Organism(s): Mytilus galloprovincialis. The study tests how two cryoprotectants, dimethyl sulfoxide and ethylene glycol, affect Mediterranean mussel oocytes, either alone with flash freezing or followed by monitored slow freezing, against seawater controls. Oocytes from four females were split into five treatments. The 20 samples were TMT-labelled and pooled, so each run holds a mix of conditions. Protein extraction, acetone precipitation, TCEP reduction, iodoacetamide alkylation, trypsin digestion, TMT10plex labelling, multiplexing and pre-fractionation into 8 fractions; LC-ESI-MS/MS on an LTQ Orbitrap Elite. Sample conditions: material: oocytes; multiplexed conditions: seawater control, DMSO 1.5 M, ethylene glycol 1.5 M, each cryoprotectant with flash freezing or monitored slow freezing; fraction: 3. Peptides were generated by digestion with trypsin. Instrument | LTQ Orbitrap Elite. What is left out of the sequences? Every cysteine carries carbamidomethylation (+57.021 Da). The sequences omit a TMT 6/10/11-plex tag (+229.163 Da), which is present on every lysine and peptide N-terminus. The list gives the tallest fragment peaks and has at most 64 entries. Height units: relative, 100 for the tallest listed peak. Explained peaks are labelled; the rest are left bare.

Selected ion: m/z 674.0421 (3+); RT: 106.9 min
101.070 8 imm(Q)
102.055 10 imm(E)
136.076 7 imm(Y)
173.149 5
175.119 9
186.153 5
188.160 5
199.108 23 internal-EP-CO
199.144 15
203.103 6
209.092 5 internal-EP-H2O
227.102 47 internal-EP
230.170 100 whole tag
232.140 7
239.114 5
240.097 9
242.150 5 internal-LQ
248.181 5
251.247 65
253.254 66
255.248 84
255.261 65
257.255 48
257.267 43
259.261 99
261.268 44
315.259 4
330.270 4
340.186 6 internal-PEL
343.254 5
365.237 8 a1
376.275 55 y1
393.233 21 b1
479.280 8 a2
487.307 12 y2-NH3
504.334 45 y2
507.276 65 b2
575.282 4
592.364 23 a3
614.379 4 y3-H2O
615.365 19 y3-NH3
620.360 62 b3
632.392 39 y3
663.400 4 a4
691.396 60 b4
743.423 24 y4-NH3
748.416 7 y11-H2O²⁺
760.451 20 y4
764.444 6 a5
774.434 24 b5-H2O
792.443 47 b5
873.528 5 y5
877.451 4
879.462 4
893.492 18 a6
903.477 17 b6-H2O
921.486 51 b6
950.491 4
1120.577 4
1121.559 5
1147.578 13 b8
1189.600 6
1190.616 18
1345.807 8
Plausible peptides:
1. YNLATEPELQQQK | 99%
Molecular formula: C84[13C]8H148N20[15N]2O28
Precursor error: +0.1 ppm
Share of listed intensity explained: 57%
Bond coverage: 11 of 12
Species: Mytilus galloprovincialis
Measured neutral mass: 2019.104 Da
Order taken from the database: P7-E8